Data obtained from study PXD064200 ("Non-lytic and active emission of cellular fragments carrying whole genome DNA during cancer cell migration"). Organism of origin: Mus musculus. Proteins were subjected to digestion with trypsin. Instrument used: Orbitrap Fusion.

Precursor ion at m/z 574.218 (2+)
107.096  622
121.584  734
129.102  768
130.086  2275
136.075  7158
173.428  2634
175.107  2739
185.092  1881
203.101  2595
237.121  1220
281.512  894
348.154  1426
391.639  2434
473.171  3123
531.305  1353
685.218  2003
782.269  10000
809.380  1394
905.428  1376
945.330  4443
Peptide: TTYPC(cm)SC(cm)EK
How sure: probable, 90%
Close rivals: none found
Modified residues: carboxymethylation on C5 and carboxymethylation on C7
Chemical formula: C46H70N10O20S2
Calculated monoisotopic mass: 1146.4209 Da
Share of listed intensity explained: 80%
Taxon: Mus musculus
Precursor neutral mass: 1146.421 Da
Residues the ladder does not order: C5-K9
Annotated peaks: 685.218 y5; 782.269 y6; 391.639 y6++; 945.330 y7; 473.171 y7++; 203.101 b2; 129.102 y1-H2O; 130.086 y1-NH3; 185.092 b2-H2O; 348.154 b3-H2O; 175.107 a2; 136.075 imm. Y